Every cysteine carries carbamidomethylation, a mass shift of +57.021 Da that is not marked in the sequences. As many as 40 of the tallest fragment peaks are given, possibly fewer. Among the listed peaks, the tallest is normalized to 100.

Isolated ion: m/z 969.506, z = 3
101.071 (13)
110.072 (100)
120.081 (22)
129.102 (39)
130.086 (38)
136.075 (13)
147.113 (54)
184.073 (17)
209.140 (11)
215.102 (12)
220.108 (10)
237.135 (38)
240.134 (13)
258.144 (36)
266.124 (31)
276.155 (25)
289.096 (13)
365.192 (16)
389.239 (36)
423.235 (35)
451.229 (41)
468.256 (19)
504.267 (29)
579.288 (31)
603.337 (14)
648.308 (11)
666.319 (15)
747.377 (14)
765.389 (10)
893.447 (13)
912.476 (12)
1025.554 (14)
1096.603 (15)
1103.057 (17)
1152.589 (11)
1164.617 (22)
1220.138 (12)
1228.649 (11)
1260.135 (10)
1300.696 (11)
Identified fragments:
147.11 → y1
276.16 → y2
389.24 → y3
504.27 → y4
603.34 → y5
423.24 → y7 2+
1300.70 → y11
1164.62 → y20 2+
1228.65 → y21 2+
215.10 → b2
451.23 → b4
579.29 → b5
666.32 → b6
765.39 → b7
893.45 → b8
1103.06 → b19 2+
1152.59 → b20 2+
129.10 → y1-H2O
130.09 → y1-NH3
258.14 → y2-H2O
1220.14 → y21-NH3 2+
648.31 → b6-H2O
747.38 → b7-H2O
209.14 → VH-CO internal
237.14 → VH internal
266.12 → HQ internal
289.10 → QC internal
365.19 → VHQ internal
101.07 → imm Q
110.07 → imm H
Likeliest peptide: VDVHQSVQCQQLALALRDE(me)VVDLEK (confidence 35%); VDVHQSVQCQQLALALR(me)DEVVDLEK (confidence 30%); VDVHQSVQCQQLALALRD(me)EVVDLEK (confidence 15%)
Protein's organism: Neurospora crassa
Measured neutral mass: 2905.496 Da

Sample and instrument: The sample comes from Neurospora crassa. Recorded for this sample: strain: FGSC 2489; genotype: wild type; medium: Vogel's salts, pre-grown on 2% sucrose; treatment: glucomannodextrins; dose: 2 mM; time: 2 minute. Digestion of the proteins employed trypsin. Data were collected on Q Exactive.